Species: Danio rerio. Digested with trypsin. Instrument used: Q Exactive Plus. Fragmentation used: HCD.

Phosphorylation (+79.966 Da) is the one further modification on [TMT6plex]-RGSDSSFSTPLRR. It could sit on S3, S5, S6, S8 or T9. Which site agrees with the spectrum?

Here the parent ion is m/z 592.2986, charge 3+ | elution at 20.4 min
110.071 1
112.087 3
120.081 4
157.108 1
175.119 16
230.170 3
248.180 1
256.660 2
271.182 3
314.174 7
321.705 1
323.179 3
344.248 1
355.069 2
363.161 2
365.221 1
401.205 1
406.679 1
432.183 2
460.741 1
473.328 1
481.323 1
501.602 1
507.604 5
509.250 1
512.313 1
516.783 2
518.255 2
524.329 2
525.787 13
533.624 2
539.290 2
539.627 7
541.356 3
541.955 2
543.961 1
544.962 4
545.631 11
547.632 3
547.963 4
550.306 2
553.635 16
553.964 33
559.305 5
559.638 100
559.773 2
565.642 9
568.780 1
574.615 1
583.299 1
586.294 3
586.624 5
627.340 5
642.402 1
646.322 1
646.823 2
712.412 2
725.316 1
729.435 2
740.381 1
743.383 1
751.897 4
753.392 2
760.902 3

Site: S3. Peptide: [TMT6plex]-RGS[Phospho]DSSFSTPLRR. Fits S3, not S5: b4²⁺ at 363.161, y9²⁺ at 525.787 and y10²⁺ at 583.299. The assignment to S3 agrees with b4²⁺ at 363.161, y9²⁺ at 525.787 and y10²⁺ at 583.299, while the assignment to S6 does not. Modification at S3 explains b4²⁺ at 363.161, y9²⁺ at 525.787 and y6 at 729.435; modification at S8 does not.

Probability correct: 99%
Matched peaks: Imm-R-NH3 (112.087), Imm-F (120.081), y1-H2O (157.108), y1 (175.119), tag ion (230.170), b3-H3PO4²⁺ (256.660), y4²⁺ (271.182), b4-H3PO4²⁺ (314.174), y5²⁺ (321.705), b4²⁺ (363.161), y6²⁺ (365.221), b6-H3PO4²⁺ (401.205), b5²⁺ (406.679), b3-H3PO4 (512.313), y9-H2O²⁺ (516.783), b8-H3PO4²⁺ (518.255), y4-NH3 (524.329), y9²⁺ (525.787), y4 (541.356), prec-H3PO4³⁺ (559.638), b9-H3PO4²⁺ (568.780), y10²⁺ (583.299), prec-H2O³⁺ (586.294), prec-NH3³⁺ (586.624), b4-H3PO4 (627.340), y5 (642.402), y12-H3PO4²⁺ (646.322), y12-H3PO4²⁺ M+1 (646.823), y6-NH3 (712.412), b4 (725.316), y6 (729.435), b12-H3PO4²⁺ (751.897)